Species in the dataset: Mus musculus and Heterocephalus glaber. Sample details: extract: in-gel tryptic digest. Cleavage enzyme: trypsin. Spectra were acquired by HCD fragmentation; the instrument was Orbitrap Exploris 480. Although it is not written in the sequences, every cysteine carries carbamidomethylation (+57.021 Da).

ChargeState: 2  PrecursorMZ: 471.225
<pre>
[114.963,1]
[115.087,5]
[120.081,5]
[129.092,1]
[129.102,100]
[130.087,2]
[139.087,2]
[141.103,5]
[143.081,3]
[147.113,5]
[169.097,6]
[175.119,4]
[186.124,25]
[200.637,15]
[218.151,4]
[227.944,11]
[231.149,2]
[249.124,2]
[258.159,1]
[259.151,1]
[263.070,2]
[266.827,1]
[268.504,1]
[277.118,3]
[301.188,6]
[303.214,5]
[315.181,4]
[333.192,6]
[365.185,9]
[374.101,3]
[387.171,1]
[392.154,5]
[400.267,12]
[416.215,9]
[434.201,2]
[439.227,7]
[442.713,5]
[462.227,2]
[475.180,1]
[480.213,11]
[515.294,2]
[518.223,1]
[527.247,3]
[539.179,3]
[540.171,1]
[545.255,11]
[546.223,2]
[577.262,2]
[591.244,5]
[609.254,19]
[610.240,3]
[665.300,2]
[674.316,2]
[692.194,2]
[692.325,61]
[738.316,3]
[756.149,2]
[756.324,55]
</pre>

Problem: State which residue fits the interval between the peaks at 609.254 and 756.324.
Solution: The step is 147.070; phenylalanine (F) has residue mass 147.068 and matches it.

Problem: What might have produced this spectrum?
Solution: GKFEDM[Oxidation]AK (confidence 99%)

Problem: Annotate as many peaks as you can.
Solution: 120.081: imm. F; 129.102: y1-H2O; 130.087: y1-NH3; 147.113: y1; 169.097: b2-NH3; 186.124: b2; 218.151: y2; 301.188: y3-CH4SO; 315.181: b3-H2O; 333.192: b3; 365.185: y3; 416.215: y4-CH4SO; 434.201: y7-NH3++; 439.227: precursor-CH4SO++; 442.713: y7++; 480.213: y4; 539.179: int(FEDM[Oxidation]); 545.255: y5-CH4SO; 577.262: b5; 591.244: y5-H2O; 609.254: y5; 692.325: y6-CH4SO; 738.316: y6-H2O; 756.324: y6

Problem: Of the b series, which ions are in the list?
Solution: b2, b3 and b5.

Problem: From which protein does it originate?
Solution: High mobility group protein B1 (Hmgb1, P63158, Mus musculus), residues 58 to 65; number of other genes with the same peptide: 4.

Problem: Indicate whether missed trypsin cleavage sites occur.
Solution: The peptide has 1, after K2.